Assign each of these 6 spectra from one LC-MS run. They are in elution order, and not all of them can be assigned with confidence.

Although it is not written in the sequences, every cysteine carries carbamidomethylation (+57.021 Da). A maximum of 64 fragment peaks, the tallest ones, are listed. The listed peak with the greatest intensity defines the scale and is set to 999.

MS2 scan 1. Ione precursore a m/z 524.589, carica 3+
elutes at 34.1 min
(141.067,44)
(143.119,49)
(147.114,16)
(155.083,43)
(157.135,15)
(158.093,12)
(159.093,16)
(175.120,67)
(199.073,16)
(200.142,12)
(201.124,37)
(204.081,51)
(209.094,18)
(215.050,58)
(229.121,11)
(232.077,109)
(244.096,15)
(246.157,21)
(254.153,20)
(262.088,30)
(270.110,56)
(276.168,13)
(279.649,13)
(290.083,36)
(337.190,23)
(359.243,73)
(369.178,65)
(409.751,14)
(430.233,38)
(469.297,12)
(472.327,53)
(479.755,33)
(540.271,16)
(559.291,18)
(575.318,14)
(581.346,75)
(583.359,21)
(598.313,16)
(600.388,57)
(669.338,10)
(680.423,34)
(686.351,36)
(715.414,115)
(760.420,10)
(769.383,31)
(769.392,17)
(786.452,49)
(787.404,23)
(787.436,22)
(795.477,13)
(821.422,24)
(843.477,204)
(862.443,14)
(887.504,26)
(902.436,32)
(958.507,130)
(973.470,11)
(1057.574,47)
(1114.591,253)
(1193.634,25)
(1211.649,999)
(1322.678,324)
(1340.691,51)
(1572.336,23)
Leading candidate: ACEPGVDYVYK(me)TR
Match probability: 90%
Other possibilities: none found
Matched intensity: 68%; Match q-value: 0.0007; Observed mass: 1570.745 Da; Order not fixed by the main ion series: A1-C2, Y8-V9, Y10-K11
Interpreted peaks:
(141.067,44) (none)
(143.119,49) (none)
(147.114,16) (none)
(155.083,43) (int. PG)
(157.135,15) (none)
(158.093,12) (y1-NH3)
(159.093,16) (none)
(175.120,67) (y1)
(199.073,16) (none)
(200.142,12) (none)
(201.124,37) (none)
(204.081,51) (a2)
(209.094,18) (none)
(215.050,58) (none)
(229.121,11) (none)
(232.077,109) (b2)
(244.096,15) (none)
(246.157,21) (none)
(254.153,20) (int. PGV)
(262.088,30) (int. CE-CO)
(270.110,56) (none)
(276.168,13) (y2)
(279.649,13) (none)
(290.083,36) (int. CE)
(337.190,23) (none)
(359.243,73) (none)
(369.178,65) (int. PGVD)
(409.751,14) (none)
(430.233,38) (none)
(469.297,12) (none)
(472.327,53) (none)
(479.755,33) (y7^2+)
(540.271,16) (none)
(559.291,18) (none)
(575.318,14) (none)
(581.346,75) (y4)
(583.359,21) (none)
(598.313,16) (none)
(600.388,57) (none)
(669.338,10) (none)
(680.423,34) (none)
(686.351,36) (none)
(715.414,115) (none)
(760.420,10) (none)
(769.383,31) (none)
(769.392,17) (none)
(786.452,49) (none)
(787.404,23) (none)
(787.436,22) (none)
(795.477,13) (none)
(821.422,24) (none)
(843.477,204) (y6)
(862.443,14) (none)
(887.504,26) (none)
(902.436,32) (none)
(958.507,130) (y7)
(973.470,11) (none)
(1057.574,47) (y8)
(1114.591,253) (y9)
(1193.634,25) (y10-H2O)
(1211.649,999) (y10)
(1322.678,324) (y11-H2O)
(1340.691,51) (y11)
(1572.336,23) (none)

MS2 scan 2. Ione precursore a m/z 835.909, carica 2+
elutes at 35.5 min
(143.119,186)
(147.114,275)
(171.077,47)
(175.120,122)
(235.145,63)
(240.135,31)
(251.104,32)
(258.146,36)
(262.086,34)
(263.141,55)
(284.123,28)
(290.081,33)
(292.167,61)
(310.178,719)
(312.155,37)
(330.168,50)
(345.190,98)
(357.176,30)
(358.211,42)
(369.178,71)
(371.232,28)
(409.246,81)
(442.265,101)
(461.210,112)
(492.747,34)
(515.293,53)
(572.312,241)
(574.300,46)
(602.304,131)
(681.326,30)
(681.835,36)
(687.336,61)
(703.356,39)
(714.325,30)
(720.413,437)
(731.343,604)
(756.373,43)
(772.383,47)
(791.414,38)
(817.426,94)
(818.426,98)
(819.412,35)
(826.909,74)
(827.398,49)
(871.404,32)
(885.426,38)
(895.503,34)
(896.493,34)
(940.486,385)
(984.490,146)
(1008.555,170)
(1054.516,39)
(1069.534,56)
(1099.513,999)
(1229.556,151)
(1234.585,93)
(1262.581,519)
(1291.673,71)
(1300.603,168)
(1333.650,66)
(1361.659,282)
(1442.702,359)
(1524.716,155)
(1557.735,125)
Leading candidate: LDK(me)ACEPGVDYVYK
Match probability: 80%
Other possibilities: LD(me)KACEPGVDYVYK - 5%
The site of the modification is ambiguous.
Observed mass: 1669.803 Da
Interpreted peaks, taking the likeliest candidate:
(143.119,186) (none)
(147.114,275) (y1)
(171.077,47) (none)
(175.120,122) (none)
(235.145,63) (int. YV-CO)
(240.135,31) (none)
(251.104,32) (none)
(258.146,36) (int. DK(me))
(262.086,34) (int. CE-CO)
(263.141,55) (int. YV)
(284.123,28) (none)
(290.081,33) (int. CE)
(292.167,61) (y2-H2O)
(310.178,719) (y2)
(312.155,37) (none)
(330.168,50) (none)
(345.190,98) (none)
(357.176,30) (none)
(358.211,42) (none)
(369.178,71) (int. PGVD)
(371.232,28) (b3)
(409.246,81) (y3)
(442.265,101) (b4)
(461.210,112) (none)
(492.747,34) (b9^2+)
(515.293,53) (none)
(572.312,241) (y4)
(574.300,46) (none)
(602.304,131) (b5)
(681.326,30) (b12^2+)
(681.835,36) (none)
(687.336,61) (y5)
(703.356,39) (none)
(714.325,30) (b6-NH3)
(720.413,437) (none)
(731.343,604) (b6)
(756.373,43) (none)
(772.383,47) (none)
(791.414,38) (none)
(817.426,94) (none)
(818.426,98) (none)
(819.412,35) (none)
(826.909,74) (precursor-H2O^2+)
(827.398,49) (precursor-NH3^2+)
(871.404,32) (none)
(885.426,38) (b8)
(895.503,34) (none)
(896.493,34) (none)
(940.486,385) (y8)
(984.490,146) (b9)
(1008.555,170) (none)
(1054.516,39) (none)
(1069.534,56) (y9)
(1099.513,999) (b10)
(1229.556,151) (y10)
(1234.585,93) (a11)
(1262.581,519) (b11)
(1291.673,71) (none)
(1300.603,168) (y11)
(1333.650,66) (a12)
(1361.659,282) (b12)
(1442.702,359) (y12)
(1524.716,155) (b13)
(1557.735,125) (y13)

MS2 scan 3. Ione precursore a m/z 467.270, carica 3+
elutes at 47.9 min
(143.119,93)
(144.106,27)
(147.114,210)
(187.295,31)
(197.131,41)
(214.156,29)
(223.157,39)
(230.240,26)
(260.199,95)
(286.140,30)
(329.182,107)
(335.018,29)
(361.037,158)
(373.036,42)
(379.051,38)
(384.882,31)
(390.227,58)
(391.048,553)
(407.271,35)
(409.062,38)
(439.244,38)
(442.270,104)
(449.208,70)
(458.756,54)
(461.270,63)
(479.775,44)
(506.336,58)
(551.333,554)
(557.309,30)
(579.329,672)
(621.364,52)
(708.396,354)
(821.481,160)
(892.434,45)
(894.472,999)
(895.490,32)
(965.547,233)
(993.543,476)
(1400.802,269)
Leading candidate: AK(me)DLHLSDVFLK
Match probability: 85%
Other possibilities: none found
Matched intensity: 73%; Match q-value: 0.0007; Observed mass: 1398.788 Da; Order not fixed by the main ion series: A1-K2
Interpreted peaks:
(143.119,93) (none)
(144.106,27) (none)
(147.114,210) (y1)
(187.295,31) (none)
(197.131,41) (b2-NH3)
(214.156,29) (b2)
(223.157,39) (none)
(230.240,26) (none)
(260.199,95) (y2)
(286.140,30) (none)
(329.182,107) (b3)
(335.018,29) (none)
(361.037,158) (none)
(373.036,42) (none)
(379.051,38) (none)
(384.882,31) (none)
(390.227,58) (b7^2+)
(391.048,553) (none)
(407.271,35) (y3)
(409.062,38) (none)
(439.244,38) (none)
(442.270,104) (b4)
(449.208,70) (int. SDVF)
(458.756,54) (none)
(461.270,63) (precursor-H2O^3+)
(479.775,44) (y8^2+)
(506.336,58) (y4)
(551.333,554) (a5)
(557.309,30) (none)
(579.329,672) (b5)
(621.364,52) (y5)
(708.396,354) (y6)
(821.481,160) (y7)
(892.434,45) (none)
(894.472,999) (b8)
(895.490,32) (none)
(965.547,233) (a9)
(993.543,476) (b9)
(1400.802,269) (none)

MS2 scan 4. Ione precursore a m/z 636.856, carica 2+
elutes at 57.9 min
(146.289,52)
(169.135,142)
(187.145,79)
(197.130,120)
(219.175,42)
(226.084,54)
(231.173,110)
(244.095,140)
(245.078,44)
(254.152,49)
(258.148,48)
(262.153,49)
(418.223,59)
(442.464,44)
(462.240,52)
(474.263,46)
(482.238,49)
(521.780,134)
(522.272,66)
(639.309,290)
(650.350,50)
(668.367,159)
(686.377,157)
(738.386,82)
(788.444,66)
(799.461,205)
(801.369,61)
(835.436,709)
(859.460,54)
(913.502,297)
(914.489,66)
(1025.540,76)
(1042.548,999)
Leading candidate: EK(me)LEATINELV
Match probability: 65%
Other possibilities: E(me)KLEATINELV - 15%; EKLE(me)ATINELV - 10%
The site of the modification is ambiguous.
Observed mass: 1271.697 Da
Interpreted peaks, taking the likeliest candidate:
(146.289,52) (none)
(169.135,142) (none)
(187.145,79) (none)
(197.130,120) (none)
(219.175,42) (none)
(226.084,54) (int. NE-H2O)
(231.173,110) (y2)
(244.095,140) (int. NE)
(245.078,44) (none)
(254.152,49) (b2-H2O)
(258.148,48) (none)
(262.153,49) (none)
(418.223,59) (none)
(442.464,44) (none)
(462.240,52) (none)
(474.263,46) (y4)
(482.238,49) (none)
(521.780,134) (b9^2+)
(522.272,66) (none)
(639.309,290) (none)
(650.350,50) (none)
(668.367,159) (b6-H2O)
(686.377,157) (b6)
(738.386,82) (none)
(788.444,66) (none)
(799.461,205) (b7)
(801.369,61) (none)
(835.436,709) (none)
(859.460,54) (none)
(913.502,297) (b8)
(914.489,66) (none)
(1025.540,76) (none)
(1042.548,999) (b9)

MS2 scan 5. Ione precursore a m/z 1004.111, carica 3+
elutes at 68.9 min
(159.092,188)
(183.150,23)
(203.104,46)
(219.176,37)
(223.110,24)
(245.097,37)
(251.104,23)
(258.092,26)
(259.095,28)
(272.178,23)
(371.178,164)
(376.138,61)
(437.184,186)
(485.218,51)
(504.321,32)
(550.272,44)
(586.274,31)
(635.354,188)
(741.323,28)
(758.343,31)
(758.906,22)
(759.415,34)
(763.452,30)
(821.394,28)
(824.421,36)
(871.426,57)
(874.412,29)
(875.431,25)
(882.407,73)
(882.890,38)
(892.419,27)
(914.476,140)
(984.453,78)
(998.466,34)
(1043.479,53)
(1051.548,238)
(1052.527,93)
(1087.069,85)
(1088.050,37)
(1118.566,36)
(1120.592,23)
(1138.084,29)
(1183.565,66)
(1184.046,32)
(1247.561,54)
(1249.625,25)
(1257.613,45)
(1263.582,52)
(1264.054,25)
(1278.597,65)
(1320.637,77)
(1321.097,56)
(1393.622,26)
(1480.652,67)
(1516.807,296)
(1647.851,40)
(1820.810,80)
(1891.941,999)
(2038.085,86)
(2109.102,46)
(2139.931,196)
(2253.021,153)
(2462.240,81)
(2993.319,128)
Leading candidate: CPINCLLGDFGPWSDCDPCIEK(me)QSK
Match probability: 75%
Other possibilities: CPINCLLGDFGPWSDCDPCIEKQSK(me) - 5%
The site of the modification is ambiguous.
Observed mass: 3009.311 Da
Interpreted peaks, taking the likeliest candidate:
(159.092,188) (Imm-W)
(183.150,23) (none)
(203.104,46) (none)
(219.176,37) (none)
(223.110,24) (none)
(245.097,37) (none)
(251.104,23) (none)
(258.092,26) (b2)
(259.095,28) (none)
(272.178,23) (none)
(371.178,164) (b3)
(376.138,61) (none)
(437.184,186) (none)
(485.218,51) (b4)
(504.321,32) (y4)
(550.272,44) (none)
(586.274,31) (none)
(635.354,188) (none)
(741.323,28) (b6-NH3)
(758.343,31) (b6)
(758.906,22) (none)
(759.415,34) (none)
(763.452,30) (none)
(821.394,28) (none)
(824.421,36) (none)
(871.426,57) (b7)
(874.412,29) (none)
(875.431,25) (none)
(882.407,73) (y14^2+)
(882.890,38) (none)
(892.419,27) (none)
(914.476,140) (none)
(984.453,78) (y16^2+)
(998.466,34) (none)
(1043.479,53) (b9)
(1051.548,238) (none)
(1052.527,93) (none)
(1087.069,85) (none)
(1088.050,37) (none)
(1118.566,36) (y9)
(1120.592,23) (none)
(1138.084,29) (none)
(1183.565,66) (y20^2+)
(1184.046,32) (none)
(1247.561,54) (b11)
(1249.625,25) (none)
(1257.613,45) (none)
(1263.582,52) (y21^2+)
(1264.054,25) (none)
(1278.597,65) (y10)
(1320.637,77) (none)
(1321.097,56) (none)
(1393.622,26) (y11)
(1480.652,67) (y12)
(1516.807,296) (none)
(1647.851,40) (none)
(1820.810,80) (y15)
(1891.941,999) (none)
(2038.085,86) (none)
(2109.102,46) (none)
(2139.931,196) (y18)
(2253.021,153) (y19)
(2462.240,81) (none)
(2993.319,128) (none)

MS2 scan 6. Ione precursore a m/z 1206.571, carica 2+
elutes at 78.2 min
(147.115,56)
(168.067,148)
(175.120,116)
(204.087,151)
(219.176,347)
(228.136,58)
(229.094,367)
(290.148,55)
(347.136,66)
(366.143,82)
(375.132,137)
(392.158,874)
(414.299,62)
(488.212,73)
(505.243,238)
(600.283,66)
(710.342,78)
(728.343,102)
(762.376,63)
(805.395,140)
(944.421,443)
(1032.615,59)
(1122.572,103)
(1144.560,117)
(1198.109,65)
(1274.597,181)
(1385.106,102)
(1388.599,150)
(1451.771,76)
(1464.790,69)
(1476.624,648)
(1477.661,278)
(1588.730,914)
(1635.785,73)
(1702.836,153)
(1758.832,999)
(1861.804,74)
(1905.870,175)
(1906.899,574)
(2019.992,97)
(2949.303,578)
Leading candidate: NNYLFGLISDESISEQFYDR via the M+2 peak
Match probability: 99%
Other possibilities: none found
Matched intensity: 51%; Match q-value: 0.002; Observed mass: 2411.127 Da (M+2 peak); Order not fixed by the main ion series: G6-L7, I8-S9, D10-I13, S14-E15, F17-Y18
Interpreted peaks:
(147.115,56) (none)
(168.067,148) (none)
(175.120,116) (y1)
(204.087,151) (none)
(219.176,347) (none)
(228.136,58) (none)
(229.094,367) (b2)
(290.148,55) (y2)
(347.136,66) (none)
(366.143,82) (none)
(375.132,137) (b3-NH3)
(392.158,874) (b3)
(414.299,62) (none)
(488.212,73) (b4-NH3)
(505.243,238) (b4)
(600.283,66) (y4)
(710.342,78) (none)
(728.343,102) (y5)
(762.376,63) (none)
(805.395,140) (b7-NH3)
(944.421,443) (y7)
(1032.615,59) (none)
(1122.572,103) (none)
(1144.560,117) (none)
(1198.109,65) (none)
(1274.597,181) (none)
(1385.106,102) (none)
(1388.599,150) (y11)
(1451.771,76) (none)
(1464.790,69) (none)
(1476.624,648) (none)
(1477.661,278) (none)
(1588.730,914) (y13)
(1635.785,73) (none)
(1702.836,153) (none)
(1758.832,999) (y15)
(1861.804,74) (none)
(1905.870,175) (none)
(1906.899,574) (none)
(2019.992,97) (none)
(2949.303,578) (none)

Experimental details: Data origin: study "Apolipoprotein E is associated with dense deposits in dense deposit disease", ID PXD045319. Organism of origin: Homo sapiens. Sample conditions: material: laser-microdissected glomeruli (FFPE kidney biopsy); clinical group: dense deposit disease. Digestion: trypsin.